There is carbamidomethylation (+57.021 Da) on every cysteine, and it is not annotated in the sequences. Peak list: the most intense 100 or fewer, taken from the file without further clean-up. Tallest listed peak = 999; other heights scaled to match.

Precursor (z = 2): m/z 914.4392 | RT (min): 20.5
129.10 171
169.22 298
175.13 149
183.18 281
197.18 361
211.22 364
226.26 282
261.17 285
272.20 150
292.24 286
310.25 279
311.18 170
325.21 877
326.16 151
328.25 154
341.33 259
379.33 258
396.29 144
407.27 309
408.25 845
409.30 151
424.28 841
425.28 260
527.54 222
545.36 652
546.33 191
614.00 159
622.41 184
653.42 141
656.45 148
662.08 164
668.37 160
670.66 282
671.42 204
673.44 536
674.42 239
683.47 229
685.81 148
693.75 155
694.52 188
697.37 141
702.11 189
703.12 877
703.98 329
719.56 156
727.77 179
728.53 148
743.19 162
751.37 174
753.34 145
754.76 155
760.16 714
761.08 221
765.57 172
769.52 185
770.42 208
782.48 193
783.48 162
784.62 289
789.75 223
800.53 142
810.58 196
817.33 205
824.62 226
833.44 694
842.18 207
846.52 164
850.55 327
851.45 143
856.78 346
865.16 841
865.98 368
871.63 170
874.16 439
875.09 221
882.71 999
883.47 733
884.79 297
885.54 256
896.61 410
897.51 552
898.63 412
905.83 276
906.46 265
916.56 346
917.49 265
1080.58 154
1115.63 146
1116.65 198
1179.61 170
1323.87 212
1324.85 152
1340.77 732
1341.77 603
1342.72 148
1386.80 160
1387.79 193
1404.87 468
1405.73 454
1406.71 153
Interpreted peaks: 261.17 = y2, 408.25 = y3, 545.36 = y4, 673.44 = y5, 917.49 = y7, 1179.61 = y9, 1404.87 = y11, 703.12 = y11^2, 760.16 = y12^2, 865.16 = y14^2, 197.18 = b2, 310.25 = b3, 424.28 = b4, 129.10 = y1-H2O, 656.45 = y5-NH3, 770.42 = y6-H2O, 292.24 = b3-H2O, 407.27 = b4-NH3, 169.22 = a2, 396.29 = a4, 409.30 = y3 13C, 425.28 = b4 13C, 546.33 = y4 13C, 674.42 = y5 13C, 1405.73 = y11 13C
Leading candidate: VPLNPQM(ox)DEDKHFNK
Certainty: 0.99
Chemical formula: C79H122N22O26S; Matched intensity: 34%; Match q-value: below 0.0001; From protein: Uncharacterized protein (TGME49_223040, S8FBB2); Protein's organism: Toxoplasma gondii; Observed mass: 1826.864 Da

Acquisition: In terms of species, the sample is from Toxoplasma gondii. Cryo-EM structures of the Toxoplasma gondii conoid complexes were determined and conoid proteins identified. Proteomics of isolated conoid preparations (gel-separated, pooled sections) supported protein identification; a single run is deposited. For digestion, trypsin was used. Note that the instrument was Orbitrap Eclipse. The fragment scans are low resolution (about ±0.5 m/z).